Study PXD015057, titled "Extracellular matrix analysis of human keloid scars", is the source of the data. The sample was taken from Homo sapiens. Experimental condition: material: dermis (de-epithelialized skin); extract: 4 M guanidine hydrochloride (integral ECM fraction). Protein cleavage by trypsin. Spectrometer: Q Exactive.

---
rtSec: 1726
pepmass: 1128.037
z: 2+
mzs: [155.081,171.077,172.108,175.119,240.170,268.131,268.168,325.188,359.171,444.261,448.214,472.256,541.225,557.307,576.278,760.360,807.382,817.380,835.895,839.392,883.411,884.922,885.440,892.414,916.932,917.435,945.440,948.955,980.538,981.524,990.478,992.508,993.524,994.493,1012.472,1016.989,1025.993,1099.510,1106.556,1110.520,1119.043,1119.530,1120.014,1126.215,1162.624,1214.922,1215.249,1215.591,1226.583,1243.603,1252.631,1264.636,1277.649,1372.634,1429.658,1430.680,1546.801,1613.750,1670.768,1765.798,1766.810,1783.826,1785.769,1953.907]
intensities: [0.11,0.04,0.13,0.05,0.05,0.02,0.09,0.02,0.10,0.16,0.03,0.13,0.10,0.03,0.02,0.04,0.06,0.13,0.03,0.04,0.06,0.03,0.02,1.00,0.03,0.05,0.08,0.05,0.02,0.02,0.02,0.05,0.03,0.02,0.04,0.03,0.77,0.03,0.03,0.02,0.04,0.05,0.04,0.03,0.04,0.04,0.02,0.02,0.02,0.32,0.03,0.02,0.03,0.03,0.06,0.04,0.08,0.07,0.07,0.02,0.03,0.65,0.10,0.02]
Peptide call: GFPGLP(+15.99)GPSGEP(+15.99)GKQGPSGASGER
Confidence: fair, 75%
Other contenders: none of these [speculative, 25%]
Annotated peaks: 155.081 int. PG, 171.077 int. P(+15.99)G, 175.119 y1, 268.131 int. P(+15.99)GP, 268.168 int. PGL, 359.171 b4, 444.261 a5, 448.214 y4, 472.256 b5, 541.225 int. P(+15.99)GPSGE, 576.278 y6, 760.360 y8, 807.382 y17++, 817.380 y9, 835.895 y18++, 883.411 y19-H2O++, 892.414 y19++, 945.440 y10, 948.955 y20++, 1012.472 b11, 1016.989 y22-H2O++, 1025.993 y22++, 1119.043 precursor-H2O++, 1119.530 precursor-NH3++, 1226.583 y13-NH3, 1243.603 y13, 1372.634 y14, 1429.658 y15, 1613.750 y17, 1670.768 y18, 1765.798 y19-H2O, 1766.810 y19-NH3, 1783.826 y19, 1953.907 y21